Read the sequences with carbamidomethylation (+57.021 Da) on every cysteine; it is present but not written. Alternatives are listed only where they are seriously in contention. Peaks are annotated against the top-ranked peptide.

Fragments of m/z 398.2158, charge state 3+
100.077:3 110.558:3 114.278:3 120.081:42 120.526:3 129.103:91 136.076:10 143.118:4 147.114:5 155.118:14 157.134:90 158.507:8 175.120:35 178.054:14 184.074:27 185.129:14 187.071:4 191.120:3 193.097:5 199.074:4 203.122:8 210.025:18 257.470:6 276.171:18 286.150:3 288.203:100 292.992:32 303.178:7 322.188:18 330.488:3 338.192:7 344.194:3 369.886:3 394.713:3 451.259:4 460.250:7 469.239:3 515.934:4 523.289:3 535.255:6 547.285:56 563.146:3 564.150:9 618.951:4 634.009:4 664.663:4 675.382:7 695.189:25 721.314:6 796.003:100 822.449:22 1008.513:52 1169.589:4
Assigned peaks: {"175.120": "y1 +R", "288.203": "y2 +I", "460.250": "y4 +GD", "547.285": "y5 +S", "675.382": "y6 +K", "338.192": "y6^2", "822.449": "y7 +F", "469.239": "y8^2 +D", "1008.513": "y9 +A", "185.129": "b2 +AL", "157.134": "a2", "187.071": "internal AD", "276.171": "internal FK", "120.081": "F immonium"}
Putative IDs:
1. ALADFKSGDIR (very high, 99%)
PTMs: none | Monoisotopic mass: 1191.6248 Da | Explained intensity: 49% | Backbone bonds with an ion: 8 of 10 | From protein: ATP-dependent RNA helicase RhlE (rhlE, P25888) | Measured neutral mass: 1191.626 Da | Order taken from the database: A1-L2, G8-D9

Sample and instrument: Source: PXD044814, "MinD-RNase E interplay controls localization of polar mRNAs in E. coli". Sample origin: Escherichia coli. The study asks which proteins localize E. coli mRNAs to the cell poles. Polar transcripts tagged with MS2 binding sites, or an untagged binding-site control, were expressed in a minicell-producing strain. Proteins bound to MS2-GFP were pulled down from purified minicells with anti-GFP and identified by LC-MS/MS. Sample conditions: strain: chi1488 (minicell-producing); material: minicells (cell poles); extract: anti-GFP pull-down of MS2-GFP-bound RNA, on-bead tryptic digest. Enzyme used for proteolysis: trypsin. Recorded on Q Exactive Plus. The peak lists were processed by MaxQuant, which moves fragments of known charge to their 1+ m/z.